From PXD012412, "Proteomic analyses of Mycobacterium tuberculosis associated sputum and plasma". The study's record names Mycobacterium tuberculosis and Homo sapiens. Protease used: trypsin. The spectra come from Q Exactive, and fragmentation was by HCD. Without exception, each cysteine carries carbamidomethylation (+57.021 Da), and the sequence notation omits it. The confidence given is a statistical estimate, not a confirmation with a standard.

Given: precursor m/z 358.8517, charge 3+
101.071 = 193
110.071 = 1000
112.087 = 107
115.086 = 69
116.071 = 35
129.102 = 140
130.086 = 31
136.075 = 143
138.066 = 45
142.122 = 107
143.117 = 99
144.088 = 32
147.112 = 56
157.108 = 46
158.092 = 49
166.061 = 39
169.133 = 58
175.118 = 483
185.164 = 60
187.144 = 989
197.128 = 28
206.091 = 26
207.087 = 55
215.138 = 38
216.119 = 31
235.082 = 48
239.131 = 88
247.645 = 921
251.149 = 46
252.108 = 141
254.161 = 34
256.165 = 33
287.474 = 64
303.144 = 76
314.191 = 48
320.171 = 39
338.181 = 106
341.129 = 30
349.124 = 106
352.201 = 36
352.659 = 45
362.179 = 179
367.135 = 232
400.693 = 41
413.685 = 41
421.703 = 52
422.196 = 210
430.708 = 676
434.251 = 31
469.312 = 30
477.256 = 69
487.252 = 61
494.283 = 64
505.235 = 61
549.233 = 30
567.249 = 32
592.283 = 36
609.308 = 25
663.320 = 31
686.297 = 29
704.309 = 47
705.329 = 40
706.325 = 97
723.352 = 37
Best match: TIHNDYRR
P(correct): 99%
Formula: C45H71N17O14 | Precursor mass error: -3.1 ppm | Intensity explained: 75% | Cleavages seen: 6 of 7 | Protein match: Carbonic anhydrase 6 (CA6, P23280) | Protein's organism: Homo sapiens | Neutral mass: 1073.533 Da | Stretches of unproven order: Y6-R7
Labelled peaks:
* 175.118 = y1
* 494.283 = y3
* 247.645 = y3++
* 609.308 = y4
* 723.352 = y5
* 362.179 = y5++
* 430.708 = y6++
* 287.474 = y6+++
* 487.252 = y7++
* 215.138 = b2
* 352.201 = b3
* 157.108 = y1-H2O
* 158.092 = y1-NH3
* 314.191 = y2-NH3
* 477.256 = y3-NH3
* 239.131 = y3-NH3++
* 592.283 = y4-NH3
* 706.325 = y5-NH3
* 421.703 = y6-H2O++
* 422.196 = y6-NH3++
* 197.128 = b2-H2O
* 187.144 = a2
* 251.149 = internal-IH
* 252.108 = internal-HN
* 320.171 = internal-YR
* 367.135 = internal-HND
* 110.071 = immonium H
* 112.087 = immonium R-NH3
* 136.075 = immonium Y